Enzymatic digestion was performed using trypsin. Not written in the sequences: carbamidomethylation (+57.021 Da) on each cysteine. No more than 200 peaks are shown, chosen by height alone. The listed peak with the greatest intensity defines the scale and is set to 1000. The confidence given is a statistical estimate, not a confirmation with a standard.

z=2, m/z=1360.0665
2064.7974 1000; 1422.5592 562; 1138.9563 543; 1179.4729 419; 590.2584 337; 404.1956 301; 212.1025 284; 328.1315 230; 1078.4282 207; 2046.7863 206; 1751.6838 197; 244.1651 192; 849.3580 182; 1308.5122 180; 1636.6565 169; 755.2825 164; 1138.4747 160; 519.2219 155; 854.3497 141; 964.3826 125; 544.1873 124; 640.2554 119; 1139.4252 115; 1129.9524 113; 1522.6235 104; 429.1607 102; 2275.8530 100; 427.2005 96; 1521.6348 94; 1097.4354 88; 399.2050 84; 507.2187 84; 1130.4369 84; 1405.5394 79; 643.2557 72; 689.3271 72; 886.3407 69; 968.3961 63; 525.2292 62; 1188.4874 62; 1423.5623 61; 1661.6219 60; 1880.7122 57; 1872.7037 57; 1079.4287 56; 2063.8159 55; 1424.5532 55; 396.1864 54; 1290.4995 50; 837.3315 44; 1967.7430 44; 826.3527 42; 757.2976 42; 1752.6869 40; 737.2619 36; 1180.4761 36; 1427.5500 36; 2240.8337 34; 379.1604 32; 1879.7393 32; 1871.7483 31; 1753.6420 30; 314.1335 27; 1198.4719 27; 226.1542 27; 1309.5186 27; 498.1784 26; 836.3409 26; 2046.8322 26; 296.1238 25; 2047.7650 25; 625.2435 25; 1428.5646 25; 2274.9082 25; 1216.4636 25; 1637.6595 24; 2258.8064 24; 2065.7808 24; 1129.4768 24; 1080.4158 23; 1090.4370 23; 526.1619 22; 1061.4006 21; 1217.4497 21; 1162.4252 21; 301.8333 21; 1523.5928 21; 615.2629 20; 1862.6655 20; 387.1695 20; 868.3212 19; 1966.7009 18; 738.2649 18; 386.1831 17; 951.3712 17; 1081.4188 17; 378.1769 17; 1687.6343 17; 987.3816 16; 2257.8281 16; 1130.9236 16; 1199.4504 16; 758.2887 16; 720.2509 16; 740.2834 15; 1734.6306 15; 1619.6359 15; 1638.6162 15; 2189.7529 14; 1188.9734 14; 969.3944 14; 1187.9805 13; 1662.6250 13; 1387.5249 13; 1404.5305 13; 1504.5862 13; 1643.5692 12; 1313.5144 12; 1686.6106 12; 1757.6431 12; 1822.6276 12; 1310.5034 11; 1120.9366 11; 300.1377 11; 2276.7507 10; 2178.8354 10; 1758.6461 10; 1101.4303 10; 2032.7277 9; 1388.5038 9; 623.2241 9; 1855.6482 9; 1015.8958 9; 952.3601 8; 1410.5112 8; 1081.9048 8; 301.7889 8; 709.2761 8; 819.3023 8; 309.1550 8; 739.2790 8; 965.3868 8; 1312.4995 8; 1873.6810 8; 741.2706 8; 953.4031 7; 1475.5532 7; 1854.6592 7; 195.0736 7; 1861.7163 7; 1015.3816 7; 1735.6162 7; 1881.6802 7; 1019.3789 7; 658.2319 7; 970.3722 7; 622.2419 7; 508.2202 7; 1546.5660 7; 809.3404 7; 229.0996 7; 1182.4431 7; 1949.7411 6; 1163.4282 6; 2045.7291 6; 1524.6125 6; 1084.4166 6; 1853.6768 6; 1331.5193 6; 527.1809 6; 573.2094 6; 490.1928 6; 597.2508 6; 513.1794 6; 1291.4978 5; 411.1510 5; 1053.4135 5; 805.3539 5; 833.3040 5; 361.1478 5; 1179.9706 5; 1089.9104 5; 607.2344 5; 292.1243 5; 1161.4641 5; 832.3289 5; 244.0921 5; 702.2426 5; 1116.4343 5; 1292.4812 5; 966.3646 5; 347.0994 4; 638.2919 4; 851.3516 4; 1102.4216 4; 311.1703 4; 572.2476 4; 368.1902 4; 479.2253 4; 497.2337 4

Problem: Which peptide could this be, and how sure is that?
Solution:
#1 CIAVPNPSEDDVNETNDCVADCPK [firm]

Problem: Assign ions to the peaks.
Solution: 2064.7974 [y18]; 1422.5592 [y12]; 1179.4729 [y10]; 590.2584 [y5]; 404.1956 [y3]; 212.1025 [int. PN]; 1078.4282 [y9]; 2046.7863 [y18-H2O]; 1751.6838 [y15]; 244.1651 [y2]; 849.3580 [y7]; 1308.5122 [y11]; 1636.6565 [y14]; 519.2219 [y4]; 964.3826 [y8]; 544.1873 [int. PSEDD]; 640.2554 [int. PNPSED]; 1129.9524 [y20-NH3++]; 429.1607 [int. PSED]; 1521.6348 [y13]; 1405.5394 [y12-NH3]; 643.2557 [int. PSEDDV]; 689.3271 [y6]; 525.2292 [int. PNPSE]; 1423.5623 [y12 iso1]; 1880.7122 [y16]; 1079.4287 [y9 iso1]; 1424.5532 [y12 iso2]; 396.1864 [int. PNPS]; 1290.4995 [y11-H2O]; 1967.7430 [y17]; 1752.6869 [y15 iso1]; 1180.4761 [y10 iso1]; 314.1335 [int. PSE]; 226.1542 [y2-H2O]; 1309.5186 [y11 iso1]; 296.1238 [int. PSE-H2O]; 2047.7650 [y18-NH3]; 1637.6595 [y14 iso1]; 1061.4006 [y9-NH3]; 387.1695 [y3-NH3]; 386.1831 [y3-H2O]; 1619.6359 [y14-NH3]; 1187.9805 [y21++]; 1504.5862 [y13-NH3]; 2178.8354 [y19]; 309.1550 [int. PNP]; 965.3868 [y8 iso1]; 1949.7411 [y17-H2O]; 1291.4978 [y11-H2O iso1]; 1161.4641 [y10-H2O]; 832.3289 [y7-NH3]; 244.0921 [int. NE]; 347.0994 [int. ADC]; 638.2919 [b6-NH3]; 311.1703 [int. VPN]; 572.2476 [y5-H2O]

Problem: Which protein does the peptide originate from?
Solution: Uncharacterized protein (SMACR_04854, A0A8S9A155), residues 54 to 77.

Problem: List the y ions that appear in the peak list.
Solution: y2, y3, y4, y5, y6, y7, y8, y9, y10, y11, y12, y13, y14, y15, y16, y17, y18, y19 and y21.

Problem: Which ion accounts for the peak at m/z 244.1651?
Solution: The peak at m/z 244.1651 is the ion y2, which here means the last 2 residues (PK), charge 1+.

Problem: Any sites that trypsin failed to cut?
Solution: It has none.